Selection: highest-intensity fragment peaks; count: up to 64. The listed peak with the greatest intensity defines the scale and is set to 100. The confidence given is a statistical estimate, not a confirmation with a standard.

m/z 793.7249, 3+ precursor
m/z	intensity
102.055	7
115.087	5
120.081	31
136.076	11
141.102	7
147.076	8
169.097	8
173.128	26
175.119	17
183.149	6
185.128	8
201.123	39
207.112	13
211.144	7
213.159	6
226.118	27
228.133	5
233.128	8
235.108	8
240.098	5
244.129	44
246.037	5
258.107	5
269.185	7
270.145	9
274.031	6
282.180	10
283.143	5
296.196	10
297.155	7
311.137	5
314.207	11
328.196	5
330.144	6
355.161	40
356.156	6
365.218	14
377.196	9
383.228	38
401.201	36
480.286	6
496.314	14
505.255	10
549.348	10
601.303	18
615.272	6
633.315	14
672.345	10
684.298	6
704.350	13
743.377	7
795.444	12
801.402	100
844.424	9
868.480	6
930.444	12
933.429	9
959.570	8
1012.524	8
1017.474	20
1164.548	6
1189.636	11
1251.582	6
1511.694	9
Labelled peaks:
* 175.119 = y1 +R
* 377.196 = y3 +AM
* 505.255 = y4 +Q
* 633.315 = y5 +Q
* 704.350 = y6 +A
* 801.402 = y7 +P
* 401.201 = y7^2+
* 930.444 = y8 +E
* 1017.474 = y9 +S
* 1164.548 = y10 +F
* 1251.582 = y11 +S
* 1511.694 = y13 +PY
* 933.429 = y16^2+ +PQE
* 201.123 = b2 +SL
* 314.207 = b3 +L
* 868.480 = b8
* 296.196 = b3-H2O
* 383.228 = b4-H2O
* 496.314 = b5-H2O
* 173.128 = a2
* 141.102 = int. PA-CO
* 169.097 = int. PA
* 183.149 = int. LP-CO
* 207.112 = int. SF-CO
* 211.144 = int. LP
* 226.118 = int. PQ
* 235.108 = int. SF
* 240.098 = int. QE-H2O
* 258.107 = int. QE
* 297.155 = int. PAQ
* 355.161 = int. PQE
* 615.272 = int. PQEPY
* 102.055 = imm(E)
* 120.081 = imm(F)
* 136.076 = imm(Y)
Plausible peptides:
1. SLLSLPQEPYSFSEPAQQAMR (0.99)
Mods: none
Error: -2.0 ppm
Bonds covered: 14 of 20
Species: Homo sapiens
Observed mass: 2378.153 Da

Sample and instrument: The sample is from Homo sapiens. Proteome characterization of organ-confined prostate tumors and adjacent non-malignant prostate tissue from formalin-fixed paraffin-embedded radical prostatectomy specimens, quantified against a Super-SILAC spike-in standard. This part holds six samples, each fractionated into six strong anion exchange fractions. Fragmentation type: HCD.